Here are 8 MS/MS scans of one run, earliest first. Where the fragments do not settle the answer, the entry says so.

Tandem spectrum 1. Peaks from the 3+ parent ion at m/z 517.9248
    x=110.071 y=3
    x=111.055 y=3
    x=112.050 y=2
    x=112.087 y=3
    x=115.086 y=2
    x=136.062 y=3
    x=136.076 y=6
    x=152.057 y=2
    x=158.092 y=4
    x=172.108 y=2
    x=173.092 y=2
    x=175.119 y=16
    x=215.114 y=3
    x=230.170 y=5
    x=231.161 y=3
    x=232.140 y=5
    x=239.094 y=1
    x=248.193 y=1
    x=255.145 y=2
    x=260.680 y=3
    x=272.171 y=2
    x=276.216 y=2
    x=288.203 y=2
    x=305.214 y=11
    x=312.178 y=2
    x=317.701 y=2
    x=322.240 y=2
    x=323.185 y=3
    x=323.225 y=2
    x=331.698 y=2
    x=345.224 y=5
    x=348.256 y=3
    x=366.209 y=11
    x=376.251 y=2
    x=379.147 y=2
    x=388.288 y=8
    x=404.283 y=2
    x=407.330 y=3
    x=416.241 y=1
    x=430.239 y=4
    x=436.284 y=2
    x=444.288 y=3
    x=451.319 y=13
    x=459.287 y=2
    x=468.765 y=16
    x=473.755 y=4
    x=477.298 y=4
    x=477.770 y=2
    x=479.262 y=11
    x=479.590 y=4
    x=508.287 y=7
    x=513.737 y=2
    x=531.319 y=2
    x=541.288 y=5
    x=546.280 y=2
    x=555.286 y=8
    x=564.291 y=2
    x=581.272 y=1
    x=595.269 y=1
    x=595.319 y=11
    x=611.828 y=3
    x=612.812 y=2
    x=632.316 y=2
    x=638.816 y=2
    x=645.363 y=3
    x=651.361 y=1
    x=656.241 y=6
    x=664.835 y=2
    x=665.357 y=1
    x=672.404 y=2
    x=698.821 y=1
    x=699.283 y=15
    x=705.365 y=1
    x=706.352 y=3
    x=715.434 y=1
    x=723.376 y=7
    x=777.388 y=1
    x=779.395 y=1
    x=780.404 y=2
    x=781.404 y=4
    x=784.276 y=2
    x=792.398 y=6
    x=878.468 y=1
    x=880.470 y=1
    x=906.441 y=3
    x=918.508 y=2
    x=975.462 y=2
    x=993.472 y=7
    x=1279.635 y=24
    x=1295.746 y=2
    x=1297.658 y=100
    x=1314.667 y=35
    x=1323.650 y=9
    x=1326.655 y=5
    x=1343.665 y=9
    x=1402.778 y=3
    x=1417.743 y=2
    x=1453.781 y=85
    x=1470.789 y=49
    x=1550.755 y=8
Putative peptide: [TMTpro]-RSNS[Phospho]QSYIGR
Chance of being right: 99%
Monoisotopic mass: 1550.7527 Da
Measured neutral mass: 1550.753 Da
Order not shown by the fragments: S2-N3
Fragment matches: 112.09 = immonium R-NH3, 136.08 = immonium Y, 158.09 = y1-NH3, 175.12 = y1, 215.11 = y2-NH3, 231.16 = b1²⁺, 232.14 = y2, 305.21 = whole tag, 323.19 = b3-NH3²⁺, 331.70 = b3²⁺, 345.22 = y3, 366.21 = b4-H3PO4²⁺, 430.24 = b5-H3PO4²⁺, 473.76 = b6-H3PO4²⁺, 508.29 = y4, 513.74 = b6-H2O²⁺, 531.32 = b2-NH3, 555.29 = b7-H3PO4²⁺, 595.27 = b7-H2O²⁺, 595.32 = y5, 611.83 = b8-H3PO4²⁺, 645.36 = b3-NH3, 705.37 = y6-H2O, 706.35 = y6-NH3, 723.38 = y6, 792.40 = y7-H3PO4, 906.44 = y8-H3PO4, 993.47 = y9-H3PO4

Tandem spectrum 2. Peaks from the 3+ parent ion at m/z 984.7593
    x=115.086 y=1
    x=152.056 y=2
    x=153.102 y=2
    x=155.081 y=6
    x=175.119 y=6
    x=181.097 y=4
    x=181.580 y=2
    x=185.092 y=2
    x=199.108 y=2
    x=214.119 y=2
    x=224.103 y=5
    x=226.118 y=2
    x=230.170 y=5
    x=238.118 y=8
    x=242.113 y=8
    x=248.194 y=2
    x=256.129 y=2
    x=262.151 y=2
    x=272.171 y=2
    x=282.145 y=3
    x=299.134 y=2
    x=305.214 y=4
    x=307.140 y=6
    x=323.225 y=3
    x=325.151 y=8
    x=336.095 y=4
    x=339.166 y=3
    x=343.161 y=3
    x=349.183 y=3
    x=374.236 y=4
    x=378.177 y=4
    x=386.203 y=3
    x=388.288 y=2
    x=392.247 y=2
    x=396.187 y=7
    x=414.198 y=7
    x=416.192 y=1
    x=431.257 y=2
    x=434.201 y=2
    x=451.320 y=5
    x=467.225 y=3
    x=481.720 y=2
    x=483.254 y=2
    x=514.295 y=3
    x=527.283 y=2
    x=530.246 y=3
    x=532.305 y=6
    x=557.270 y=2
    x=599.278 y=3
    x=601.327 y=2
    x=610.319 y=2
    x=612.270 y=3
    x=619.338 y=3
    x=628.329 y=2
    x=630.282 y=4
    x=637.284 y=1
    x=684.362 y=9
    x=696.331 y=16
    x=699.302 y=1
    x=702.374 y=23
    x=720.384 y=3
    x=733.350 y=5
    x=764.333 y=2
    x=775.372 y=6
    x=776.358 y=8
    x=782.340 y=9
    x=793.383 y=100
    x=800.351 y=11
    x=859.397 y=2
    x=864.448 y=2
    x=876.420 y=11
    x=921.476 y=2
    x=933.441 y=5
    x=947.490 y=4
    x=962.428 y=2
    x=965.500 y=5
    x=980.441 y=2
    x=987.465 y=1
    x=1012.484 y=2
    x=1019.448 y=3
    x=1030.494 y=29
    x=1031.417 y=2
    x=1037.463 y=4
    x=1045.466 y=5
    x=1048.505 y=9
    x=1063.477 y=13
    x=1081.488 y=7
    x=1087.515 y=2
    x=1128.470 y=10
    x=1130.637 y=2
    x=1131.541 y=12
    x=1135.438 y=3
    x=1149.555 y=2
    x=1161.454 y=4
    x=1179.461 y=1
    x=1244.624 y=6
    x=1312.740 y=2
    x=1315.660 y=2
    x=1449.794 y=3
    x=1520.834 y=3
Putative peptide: [TMTpro]-SGT[Phospho]STPTT[Phospho]PGSTAITPGT[Phospho]PPSYSSR
Chance of being right: 45%
Runners-up: [TMTpro]-SGT[Phospho]ST[Phospho]PTTPGSTAITPGT[Phospho]PPSYSSR 20%; [TMTpro]-SGT[Phospho]STPT[Phospho]TPGSTAITPGT[Phospho]PPSYSSR 15%; [TMTpro]-S[Phospho]GTSTPTTPGS[Phospho]TAITPGT[Phospho]PPSYSSR 5%
Measured neutral mass: 2951.256 Da
Fragment matches for the leading candidate: 155.08 = internal-PG, 175.12 = y1, 181.10 = internal-TP-H2O, 185.09 = internal-PS, 199.11 = internal-TP, 224.10 = internal-PGS-H2O, 238.12 = internal-TPG-H2O, 242.11 = internal-PGS, 256.13 = internal-TPG, 262.15 = y2, 282.15 = internal-PPS, 305.21 = whole tag, 336.10 = internal-T[Phospho]PG, 343.16 = internal-PGST, 349.18 = y3, 392.25 = b1, 414.20 = internal-PGSTA, 431.26 = b2-H2O, 467.23 = y9-H3PO4²⁺, 527.28 = internal-PGSTAI, 532.31 = b3-H3PO4, 599.28 = y5, 612.27 = b3-H2O, 619.34 = b4-H3PO4, 630.28 = b3, 696.33 = y6, 699.30 = b4-H2O, 720.38 = b5-H3PO4, 775.37 = y7-H2O, 776.36 = y7-NH3, 793.38 = y7, 800.35 = b5-H2O, 876.42 = y8-H3PO4, 933.44 = y9-H3PO4, 1030.49 = y10-H3PO4, 1031.42 = y9, 1128.47 = y10, 1131.54 = y11-H3PO4, 1179.46 = b8-H2O, 1244.62 = y12-H3PO4, 1315.66 = y13-H3PO4

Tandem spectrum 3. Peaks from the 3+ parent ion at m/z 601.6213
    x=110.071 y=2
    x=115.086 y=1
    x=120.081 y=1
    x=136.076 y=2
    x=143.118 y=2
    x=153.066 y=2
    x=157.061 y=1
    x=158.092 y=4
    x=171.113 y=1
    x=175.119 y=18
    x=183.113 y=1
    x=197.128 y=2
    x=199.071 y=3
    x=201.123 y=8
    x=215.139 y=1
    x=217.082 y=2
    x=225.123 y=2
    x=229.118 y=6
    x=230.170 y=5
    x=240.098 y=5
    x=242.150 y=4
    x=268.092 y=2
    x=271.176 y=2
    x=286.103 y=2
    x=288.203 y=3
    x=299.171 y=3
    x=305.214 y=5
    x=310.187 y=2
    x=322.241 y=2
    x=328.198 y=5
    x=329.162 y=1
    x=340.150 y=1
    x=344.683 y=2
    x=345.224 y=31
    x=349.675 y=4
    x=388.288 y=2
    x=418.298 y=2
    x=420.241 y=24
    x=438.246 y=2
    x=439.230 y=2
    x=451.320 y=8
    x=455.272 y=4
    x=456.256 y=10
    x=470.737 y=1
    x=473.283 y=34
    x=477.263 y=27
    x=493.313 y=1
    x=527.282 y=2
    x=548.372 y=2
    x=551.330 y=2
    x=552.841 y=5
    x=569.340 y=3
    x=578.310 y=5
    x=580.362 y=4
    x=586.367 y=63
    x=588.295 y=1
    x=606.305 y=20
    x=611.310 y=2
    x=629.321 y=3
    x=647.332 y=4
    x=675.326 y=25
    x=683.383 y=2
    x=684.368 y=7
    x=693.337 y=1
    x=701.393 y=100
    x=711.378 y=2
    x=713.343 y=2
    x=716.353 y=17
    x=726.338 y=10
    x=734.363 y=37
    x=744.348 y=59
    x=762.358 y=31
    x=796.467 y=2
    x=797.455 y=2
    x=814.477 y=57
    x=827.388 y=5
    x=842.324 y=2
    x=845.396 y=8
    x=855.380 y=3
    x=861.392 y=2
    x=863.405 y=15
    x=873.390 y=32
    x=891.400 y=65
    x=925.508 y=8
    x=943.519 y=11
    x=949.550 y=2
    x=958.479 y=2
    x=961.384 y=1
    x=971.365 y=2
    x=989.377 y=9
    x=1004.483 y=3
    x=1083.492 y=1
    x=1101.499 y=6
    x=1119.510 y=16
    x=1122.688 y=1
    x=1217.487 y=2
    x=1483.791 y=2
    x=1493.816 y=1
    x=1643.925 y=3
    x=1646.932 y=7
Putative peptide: [TMTpro]-N[Deamidated]GES[Phospho]SELDLQGIR
Chance of being right: 90%
Monoisotopic mass: 1801.8420 Da
Measured neutral mass: 1801.842 Da
Order not shown by the fragments: S4-S5
Fragment matches: 143.12 = internal-GI-CO, 158.09 = y1-NH3, 171.11 = internal-GI, 175.12 = y1, 199.07 = internal-SE-H2O, 201.12 = internal-LD-CO, 217.08 = internal-SE, 229.12 = internal-LD, 242.15 = internal-LQ, 271.18 = y2-NH3, 288.20 = y2, 299.17 = internal-LQG, 305.21 = whole tag, 328.20 = y3-NH3, 345.22 = y3, 420.24 = b1, 455.27 = y4-H2O, 456.26 = y4-NH3, 473.28 = y4, 477.26 = b2, 569.34 = y5-NH3, 578.31 = a3, 586.37 = y5, 588.30 = b3-H2O, 606.31 = b3, 675.33 = b4-H3PO4, 683.38 = y6-H2O, 684.37 = y6-NH3, 701.39 = y6, 762.36 = b5-H3PO4, 796.47 = y7-H2O, 797.46 = y7-NH3, 814.48 = y7, 842.32 = b5-H2O, 891.40 = b6-H3PO4, 925.51 = y8-H2O, 943.52 = y8, 961.38 = a6, 971.37 = b6-H2O, 989.38 = b6, 1004.48 = b7-H3PO4, 1119.51 = b8-H3PO4, 1217.49 = b8

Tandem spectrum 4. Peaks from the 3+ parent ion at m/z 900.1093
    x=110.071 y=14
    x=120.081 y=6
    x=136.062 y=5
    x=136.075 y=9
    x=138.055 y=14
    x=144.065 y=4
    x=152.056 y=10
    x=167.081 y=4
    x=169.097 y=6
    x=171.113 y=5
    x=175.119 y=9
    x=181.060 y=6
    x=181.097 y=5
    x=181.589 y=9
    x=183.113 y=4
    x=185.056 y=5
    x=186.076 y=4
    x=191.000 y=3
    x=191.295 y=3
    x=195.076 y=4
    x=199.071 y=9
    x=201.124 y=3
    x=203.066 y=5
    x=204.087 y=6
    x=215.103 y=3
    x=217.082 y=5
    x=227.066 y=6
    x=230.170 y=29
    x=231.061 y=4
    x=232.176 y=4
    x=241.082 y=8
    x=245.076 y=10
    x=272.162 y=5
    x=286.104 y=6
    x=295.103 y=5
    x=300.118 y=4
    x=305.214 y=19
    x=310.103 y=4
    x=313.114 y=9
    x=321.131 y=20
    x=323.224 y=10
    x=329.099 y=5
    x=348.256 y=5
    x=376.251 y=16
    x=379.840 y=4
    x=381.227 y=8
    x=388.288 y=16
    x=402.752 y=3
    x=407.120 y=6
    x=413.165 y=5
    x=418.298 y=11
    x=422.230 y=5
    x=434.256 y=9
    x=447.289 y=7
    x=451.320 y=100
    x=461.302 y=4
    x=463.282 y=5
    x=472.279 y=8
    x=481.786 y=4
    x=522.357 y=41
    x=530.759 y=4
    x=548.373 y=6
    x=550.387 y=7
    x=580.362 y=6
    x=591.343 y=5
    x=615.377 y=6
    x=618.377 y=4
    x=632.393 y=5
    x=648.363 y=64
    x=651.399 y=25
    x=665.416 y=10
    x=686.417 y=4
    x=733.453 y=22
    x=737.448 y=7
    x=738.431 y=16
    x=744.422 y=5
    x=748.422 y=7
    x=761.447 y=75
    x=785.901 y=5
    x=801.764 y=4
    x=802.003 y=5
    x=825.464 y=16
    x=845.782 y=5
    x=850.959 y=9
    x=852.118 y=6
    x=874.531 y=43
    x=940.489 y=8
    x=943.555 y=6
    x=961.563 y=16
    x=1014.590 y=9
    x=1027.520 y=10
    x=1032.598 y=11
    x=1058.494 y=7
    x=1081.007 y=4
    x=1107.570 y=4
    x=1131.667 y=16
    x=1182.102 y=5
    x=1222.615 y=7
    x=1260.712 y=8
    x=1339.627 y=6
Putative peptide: [TMTpro]-ASQGLISAVENS[Phospho]ESDSSEAK[TMTpro] selected as M+1
Chance of being right: 90%
Runners-up: [TMTpro]-ASQGLISAVENSES[Phospho]DSSEAK[TMTpro] selected as M+1 5%
Monoisotopic mass: 2696.3039 Da
Measured neutral mass: 2697.306 Da (M+1 peak)
Order not shown by the fragments: N11-E13
Fragment matches for the leading candidate: 171.11 = internal-GL, 183.11 = internal-IS-H2O, 185.06 = internal-SD-H2O, 199.07 = internal-ES-H2O, 201.12 = internal-IS, 203.07 = internal-SD, 217.08 = internal-ES, 272.16 = internal-ISA, 305.21 = whole tag, 348.26 = a1, 376.25 = b1, 451.32 = y1, 463.28 = b2, 522.36 = y2, 591.34 = b3, 648.36 = b4, 651.40 = y3, 733.45 = a5, 738.43 = y4, 744.42 = b5-NH3, 761.45 = b5, 825.46 = y5, 874.53 = b6, 940.49 = y6, 943.56 = b7-H2O, 961.56 = b7, 1014.59 = b8-H2O, 1027.52 = y7, 1032.60 = b8, 1131.67 = b9, 1260.71 = b10, 1339.63 = y10-H3PO4

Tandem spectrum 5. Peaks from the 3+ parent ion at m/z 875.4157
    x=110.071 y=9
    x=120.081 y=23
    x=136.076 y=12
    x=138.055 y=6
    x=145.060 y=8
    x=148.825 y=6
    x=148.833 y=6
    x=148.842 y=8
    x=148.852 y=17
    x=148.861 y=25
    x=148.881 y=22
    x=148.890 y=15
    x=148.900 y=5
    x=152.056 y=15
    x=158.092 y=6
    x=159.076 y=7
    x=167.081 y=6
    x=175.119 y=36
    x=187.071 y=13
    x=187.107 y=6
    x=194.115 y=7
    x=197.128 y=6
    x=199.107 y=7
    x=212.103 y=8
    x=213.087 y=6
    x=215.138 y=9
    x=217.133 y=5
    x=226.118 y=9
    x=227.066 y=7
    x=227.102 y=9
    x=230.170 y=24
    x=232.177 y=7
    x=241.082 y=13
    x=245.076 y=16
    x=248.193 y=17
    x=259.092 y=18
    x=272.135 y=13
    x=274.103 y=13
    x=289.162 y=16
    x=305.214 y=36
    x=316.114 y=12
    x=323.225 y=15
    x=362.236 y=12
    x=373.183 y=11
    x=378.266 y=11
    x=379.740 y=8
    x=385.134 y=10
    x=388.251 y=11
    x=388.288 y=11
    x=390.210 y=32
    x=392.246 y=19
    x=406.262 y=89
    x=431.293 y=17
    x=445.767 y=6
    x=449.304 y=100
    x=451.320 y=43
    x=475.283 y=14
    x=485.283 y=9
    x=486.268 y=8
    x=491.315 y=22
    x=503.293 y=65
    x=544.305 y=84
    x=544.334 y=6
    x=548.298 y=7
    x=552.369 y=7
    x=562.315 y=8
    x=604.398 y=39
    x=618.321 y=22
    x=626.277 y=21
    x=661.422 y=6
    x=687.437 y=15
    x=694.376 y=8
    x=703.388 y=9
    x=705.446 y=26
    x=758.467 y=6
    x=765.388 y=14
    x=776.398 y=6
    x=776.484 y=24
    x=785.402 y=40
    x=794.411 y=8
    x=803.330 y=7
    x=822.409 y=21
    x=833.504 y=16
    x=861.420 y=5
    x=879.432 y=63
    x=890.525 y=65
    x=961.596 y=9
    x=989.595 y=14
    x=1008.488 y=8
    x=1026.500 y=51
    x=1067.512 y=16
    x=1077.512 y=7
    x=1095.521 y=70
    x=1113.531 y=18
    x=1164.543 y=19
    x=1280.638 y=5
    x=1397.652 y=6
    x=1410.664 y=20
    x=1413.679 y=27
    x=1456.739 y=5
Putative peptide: [TMTpro]-GLGS[Phospho]LSHGRTC[Carbamidomethyl]SFGGFDLTNR selected as M+1
Chance of being right: 65%
Runners-up: [TMTpro]-GLGSLS[Phospho]HGRTC[Carbamidomethyl]SFGGFDLTNR selected as M+1 30%
Measured neutral mass: 2623.225 Da (M+1 peak)
Fragment matches for the leading candidate: 110.07 = immonium H, 120.08 = immonium F, 158.09 = y1-NH3, 175.12 = y1, 272.14 = y2-NH3, 289.16 = y2, 305.21 = whole tag, 362.24 = b1, 373.18 = y3-NH3, 390.21 = y3, 485.28 = y4-H2O, 486.27 = y4-NH3, 503.29 = y4, 618.32 = y5, 765.39 = y6, 794.41 = b5-H2O, 822.41 = y7, 861.42 = y8-H2O, 879.43 = y8, 1008.49 = y9-H2O, 1026.50 = y9, 1095.52 = y10-H2O, 1113.53 = y10

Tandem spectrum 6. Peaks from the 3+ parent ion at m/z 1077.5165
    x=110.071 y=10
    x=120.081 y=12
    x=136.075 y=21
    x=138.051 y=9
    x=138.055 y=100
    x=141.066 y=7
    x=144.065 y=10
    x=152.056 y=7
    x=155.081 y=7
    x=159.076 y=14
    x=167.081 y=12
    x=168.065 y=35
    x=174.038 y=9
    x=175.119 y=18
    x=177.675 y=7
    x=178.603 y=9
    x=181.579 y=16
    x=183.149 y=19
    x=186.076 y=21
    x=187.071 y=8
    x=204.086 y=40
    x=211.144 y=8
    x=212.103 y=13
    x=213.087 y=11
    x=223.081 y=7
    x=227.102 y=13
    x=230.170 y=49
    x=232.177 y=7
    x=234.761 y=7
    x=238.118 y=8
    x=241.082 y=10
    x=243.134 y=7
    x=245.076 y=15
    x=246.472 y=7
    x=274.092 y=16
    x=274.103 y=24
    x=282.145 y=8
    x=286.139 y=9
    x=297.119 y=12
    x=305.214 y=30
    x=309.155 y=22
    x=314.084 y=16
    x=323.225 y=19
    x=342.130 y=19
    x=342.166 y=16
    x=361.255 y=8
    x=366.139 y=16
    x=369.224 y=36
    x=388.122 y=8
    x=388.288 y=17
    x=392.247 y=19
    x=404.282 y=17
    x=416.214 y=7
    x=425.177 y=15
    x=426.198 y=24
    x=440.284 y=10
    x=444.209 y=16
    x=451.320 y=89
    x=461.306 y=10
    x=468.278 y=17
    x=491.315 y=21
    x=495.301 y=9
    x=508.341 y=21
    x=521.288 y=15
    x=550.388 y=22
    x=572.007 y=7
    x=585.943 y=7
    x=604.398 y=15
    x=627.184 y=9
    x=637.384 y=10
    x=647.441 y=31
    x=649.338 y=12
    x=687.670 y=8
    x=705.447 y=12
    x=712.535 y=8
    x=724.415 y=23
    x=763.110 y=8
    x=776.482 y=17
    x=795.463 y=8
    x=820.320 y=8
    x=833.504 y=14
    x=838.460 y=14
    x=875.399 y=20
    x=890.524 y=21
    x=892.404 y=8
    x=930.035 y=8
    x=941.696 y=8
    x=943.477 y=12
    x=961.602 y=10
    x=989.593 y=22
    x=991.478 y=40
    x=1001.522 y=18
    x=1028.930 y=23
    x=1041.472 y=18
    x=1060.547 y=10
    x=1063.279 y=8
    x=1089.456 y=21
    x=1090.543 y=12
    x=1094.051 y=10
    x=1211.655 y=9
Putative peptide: [TMTpro]-SVLTAGGVSGEELDENYVPM[Oxidation]NPNS[Phospho]PPR selected as M+1
Chance of being right: 65%
Measured neutral mass: 3229.528 Da (M+1 peak)
Fragment matches: 136.08 = immonium Y, 175.12 = y1, 305.21 = whole tag, 369.22 = y3, 392.25 = b1, 491.32 = b2, 604.40 = b3, 649.34 = y6-H3PO4, 705.45 = b4, 776.48 = b5, 833.50 = b6, 890.52 = b7, 961.60 = a8, 989.59 = b8

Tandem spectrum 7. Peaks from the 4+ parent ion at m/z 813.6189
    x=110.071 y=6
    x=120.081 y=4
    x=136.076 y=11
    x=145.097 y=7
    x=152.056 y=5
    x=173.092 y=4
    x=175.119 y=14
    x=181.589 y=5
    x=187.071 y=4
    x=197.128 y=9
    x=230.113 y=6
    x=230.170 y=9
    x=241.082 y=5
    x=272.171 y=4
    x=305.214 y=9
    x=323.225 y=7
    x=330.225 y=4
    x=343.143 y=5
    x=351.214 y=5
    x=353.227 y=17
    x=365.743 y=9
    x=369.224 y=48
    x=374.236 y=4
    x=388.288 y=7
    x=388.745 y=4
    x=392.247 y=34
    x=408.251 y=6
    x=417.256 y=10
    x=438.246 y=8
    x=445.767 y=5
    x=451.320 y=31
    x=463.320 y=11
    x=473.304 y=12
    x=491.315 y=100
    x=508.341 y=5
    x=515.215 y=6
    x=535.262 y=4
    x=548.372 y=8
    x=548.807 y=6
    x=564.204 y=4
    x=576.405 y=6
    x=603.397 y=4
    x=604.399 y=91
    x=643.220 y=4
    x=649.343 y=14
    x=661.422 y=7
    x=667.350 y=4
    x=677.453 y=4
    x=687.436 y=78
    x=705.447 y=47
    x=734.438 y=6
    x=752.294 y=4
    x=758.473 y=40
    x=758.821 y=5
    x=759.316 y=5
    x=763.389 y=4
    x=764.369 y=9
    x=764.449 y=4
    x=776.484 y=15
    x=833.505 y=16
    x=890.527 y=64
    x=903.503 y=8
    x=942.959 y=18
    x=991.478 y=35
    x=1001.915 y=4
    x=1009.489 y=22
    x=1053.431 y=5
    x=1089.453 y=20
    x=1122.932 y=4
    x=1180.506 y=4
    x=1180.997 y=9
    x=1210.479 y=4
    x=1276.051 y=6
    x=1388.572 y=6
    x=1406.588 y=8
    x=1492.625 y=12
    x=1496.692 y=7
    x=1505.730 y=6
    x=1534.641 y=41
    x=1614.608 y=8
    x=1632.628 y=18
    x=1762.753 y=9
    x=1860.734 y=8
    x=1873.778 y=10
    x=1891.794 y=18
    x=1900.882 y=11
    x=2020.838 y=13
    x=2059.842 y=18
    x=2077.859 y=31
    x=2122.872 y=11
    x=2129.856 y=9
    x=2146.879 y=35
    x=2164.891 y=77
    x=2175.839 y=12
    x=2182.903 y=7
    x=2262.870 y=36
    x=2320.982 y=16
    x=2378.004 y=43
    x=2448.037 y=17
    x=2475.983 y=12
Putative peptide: no reliable match
Measured neutral mass: 3250.446 Da

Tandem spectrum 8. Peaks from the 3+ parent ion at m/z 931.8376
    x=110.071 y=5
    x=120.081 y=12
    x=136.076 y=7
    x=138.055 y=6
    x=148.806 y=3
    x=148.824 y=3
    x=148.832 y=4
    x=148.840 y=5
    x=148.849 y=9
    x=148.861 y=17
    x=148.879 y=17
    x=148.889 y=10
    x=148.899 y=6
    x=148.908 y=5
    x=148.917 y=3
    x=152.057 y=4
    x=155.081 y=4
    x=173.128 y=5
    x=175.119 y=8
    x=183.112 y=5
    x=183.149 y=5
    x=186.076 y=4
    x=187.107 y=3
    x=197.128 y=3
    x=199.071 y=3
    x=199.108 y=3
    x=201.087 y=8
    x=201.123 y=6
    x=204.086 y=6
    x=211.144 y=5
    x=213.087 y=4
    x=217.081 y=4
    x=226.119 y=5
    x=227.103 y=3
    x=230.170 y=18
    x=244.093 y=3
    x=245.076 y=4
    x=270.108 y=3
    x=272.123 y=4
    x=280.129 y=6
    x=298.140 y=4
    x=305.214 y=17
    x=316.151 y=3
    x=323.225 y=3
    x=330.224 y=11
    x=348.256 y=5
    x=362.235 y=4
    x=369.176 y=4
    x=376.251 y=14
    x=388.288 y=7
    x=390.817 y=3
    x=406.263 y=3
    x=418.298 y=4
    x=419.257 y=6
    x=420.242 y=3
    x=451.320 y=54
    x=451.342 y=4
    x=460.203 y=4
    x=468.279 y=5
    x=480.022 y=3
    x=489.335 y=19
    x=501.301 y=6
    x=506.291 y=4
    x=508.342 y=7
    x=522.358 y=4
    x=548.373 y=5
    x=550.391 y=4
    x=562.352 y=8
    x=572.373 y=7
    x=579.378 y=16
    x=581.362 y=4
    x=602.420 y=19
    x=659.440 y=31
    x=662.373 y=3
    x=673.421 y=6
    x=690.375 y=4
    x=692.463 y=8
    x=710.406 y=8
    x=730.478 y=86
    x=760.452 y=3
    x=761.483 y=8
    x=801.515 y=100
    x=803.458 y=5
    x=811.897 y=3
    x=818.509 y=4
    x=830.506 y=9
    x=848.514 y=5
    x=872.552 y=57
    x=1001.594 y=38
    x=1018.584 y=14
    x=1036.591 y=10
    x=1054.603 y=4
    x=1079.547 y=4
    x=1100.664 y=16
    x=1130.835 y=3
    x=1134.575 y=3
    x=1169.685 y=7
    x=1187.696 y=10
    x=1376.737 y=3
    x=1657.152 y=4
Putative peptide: [TMTpro]-AILGAAAEVSLSDGVSTSS[Phospho]LQK[TMTpro] selected as M+1
Chance of being right: 80%
Runners-up: [TMTpro]-AILGAAAEVSLSDGVSTS[Phospho]SLQK[TMTpro] selected as M+1 10%
Measured neutral mass: 2792.491 Da (M+1 peak)
Fragment matches for the leading candidate: 173.13 = internal-SL-CO, 183.11 = internal-SL-H2O, 187.11 = internal-VS, 201.09 = internal-AE, 201.12 = internal-SL, 272.12 = internal-AAE, 298.14 = internal-EVS-H2O, 305.21 = whole tag, 316.15 = internal-EVS, 348.26 = a1, 376.25 = b1, 451.32 = y1, 489.34 = b2, 562.35 = y2-NH3, 579.38 = y2, 602.42 = b3, 659.44 = b4, 692.46 = y3, 730.48 = b5, 761.48 = y4-H3PO4, 801.52 = b6, 848.51 = y5-H3PO4, 872.55 = b7, 1001.59 = b8, 1036.59 = y7-H3PO4, 1100.66 = b9, 1134.58 = y7, 1169.69 = b10-H2O, 1187.70 = b10

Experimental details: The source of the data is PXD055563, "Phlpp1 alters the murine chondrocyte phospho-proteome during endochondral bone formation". The sample comes from Mus musculus. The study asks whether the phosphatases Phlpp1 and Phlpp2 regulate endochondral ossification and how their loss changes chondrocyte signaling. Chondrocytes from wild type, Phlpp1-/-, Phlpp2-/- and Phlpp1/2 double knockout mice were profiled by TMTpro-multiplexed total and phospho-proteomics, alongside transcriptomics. Conditions of this sample: material: chondrocytes; extract: phosphopeptide enriched (Fe-NTA); fraction: 04. For digestion, trypsin was used. The mass spectrometer used for acquisition was Orbitrap Fusion Lumos.